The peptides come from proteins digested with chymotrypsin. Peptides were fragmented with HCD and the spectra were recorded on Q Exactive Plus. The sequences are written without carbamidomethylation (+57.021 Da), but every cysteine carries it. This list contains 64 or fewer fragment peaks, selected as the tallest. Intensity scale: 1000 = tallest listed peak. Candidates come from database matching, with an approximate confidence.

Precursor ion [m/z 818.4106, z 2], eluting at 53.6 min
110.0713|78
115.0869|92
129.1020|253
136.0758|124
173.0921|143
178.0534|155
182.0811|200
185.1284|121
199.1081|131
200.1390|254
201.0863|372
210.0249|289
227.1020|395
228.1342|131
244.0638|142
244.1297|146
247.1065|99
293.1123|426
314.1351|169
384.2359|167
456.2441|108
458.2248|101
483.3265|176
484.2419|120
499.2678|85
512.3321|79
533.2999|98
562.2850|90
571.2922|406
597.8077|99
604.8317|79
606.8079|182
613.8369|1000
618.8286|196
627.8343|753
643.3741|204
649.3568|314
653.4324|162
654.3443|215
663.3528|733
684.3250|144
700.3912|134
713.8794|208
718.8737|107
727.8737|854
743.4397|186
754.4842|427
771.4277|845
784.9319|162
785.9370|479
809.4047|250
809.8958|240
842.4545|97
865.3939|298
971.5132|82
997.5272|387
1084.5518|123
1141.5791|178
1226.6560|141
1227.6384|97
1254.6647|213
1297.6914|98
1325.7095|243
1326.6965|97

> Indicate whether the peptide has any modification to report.
No modifications to list.

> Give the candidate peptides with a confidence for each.
NLRKMGAPESGLAEY
ID confidence: 99%

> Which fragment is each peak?
136.0758 imm. Y, 173.0921 internal AE-CO, 182.0811 y1, 185.1284 internal LA, 199.1081 internal PE-CO, 200.1390 a2, 201.0863 internal AE, 227.1020 internal PE, 228.1342 b2, 293.1123 y2-H2O, 314.1351 internal PES, 384.2359 b3, 484.2419 internal PESGL, 499.2678 b9^2+, 512.3321 b4, 562.2850 b11-H2O^2+, 571.2922 b11^2+, 618.8286 b12-H2O^2+, 627.8343 b12^2+, 643.3741 b5, 654.3443 b13-H2O^2+, 663.3528 b13^2+, 700.3912 b6, 718.8737 b14-H2O^2+, 727.8737 b14^2+, 743.4397 a7, 771.4277 b7, 809.4047 parent-H2O^2+, 809.8958 parent-NH3^2+, 865.3939 y8, 997.5272 b9, 1084.5518 b10, 1141.5791 b11, 1254.6647 b12, 1325.7095 b13

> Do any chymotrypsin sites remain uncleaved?
2, on the C-terminal side of L2 and L12.

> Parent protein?
Ferritin heavy chain (FTH1, P02794), residues 155 to 169.